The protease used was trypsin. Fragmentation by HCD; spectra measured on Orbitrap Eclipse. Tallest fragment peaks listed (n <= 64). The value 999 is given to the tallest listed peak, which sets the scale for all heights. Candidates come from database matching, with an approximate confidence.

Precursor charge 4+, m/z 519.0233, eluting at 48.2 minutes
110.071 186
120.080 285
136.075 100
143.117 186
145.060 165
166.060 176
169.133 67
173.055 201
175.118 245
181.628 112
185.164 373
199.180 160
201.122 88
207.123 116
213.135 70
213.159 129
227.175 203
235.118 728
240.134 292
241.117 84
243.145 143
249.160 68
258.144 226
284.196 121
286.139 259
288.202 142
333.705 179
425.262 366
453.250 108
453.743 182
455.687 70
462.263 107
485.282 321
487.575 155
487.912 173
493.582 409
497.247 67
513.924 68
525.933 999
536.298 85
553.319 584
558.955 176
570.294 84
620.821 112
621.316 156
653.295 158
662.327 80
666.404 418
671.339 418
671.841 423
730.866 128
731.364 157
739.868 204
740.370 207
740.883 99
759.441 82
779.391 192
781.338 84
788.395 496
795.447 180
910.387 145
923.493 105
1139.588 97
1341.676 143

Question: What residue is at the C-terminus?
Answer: Arginine (R)

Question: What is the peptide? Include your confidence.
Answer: N[Deamidated]GLLVPHTTTDQELQHLR
Probability correct: 95%
Close rivals: none

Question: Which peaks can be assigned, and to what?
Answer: imm. H at 110.071, a2 at 145.060, b2 at 173.055, y1 at 175.118, int(LV-CO) at 185.164, int(LL-CO) at 199.180, int(PH-CO) at 207.123, y3^2 at 213.135, int(LV) at 213.159, int(LL) at 227.175, int(PH) at 235.118, a3 at 258.144, int(GLL) at 284.196, b3 at 286.139, y2 at 288.202, y5^2 at 333.705, y3 at 425.262, y7-H2O^2 at 453.250, y7-NH3^2 at 453.743, y12^3 at 493.582, y13^3 at 525.933, y4-NH3 at 536.298, y4 at 553.319, y14^3 at 558.955, y9^2 at 570.294, y10^2 at 620.821, y5 at 666.404, y11^2 at 671.339, y11^2 13C at 671.841, y12-H2O^2 at 730.866, y12-H2O^2 13C at 731.364, y12^2 at 739.868, y12^2 13C at 740.370, y13-H2O^2 at 779.391, y13^2 at 788.395, y6 at 795.447, y9 at 1139.588, y11 at 1341.676

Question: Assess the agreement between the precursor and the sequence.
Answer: Error in ppm: -0.5 (calculated m/z 519.0235).

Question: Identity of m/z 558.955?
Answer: m/z 558.955 is y14^3: the last 14 residues (VPHTTTDQELQHLR), charge 3+.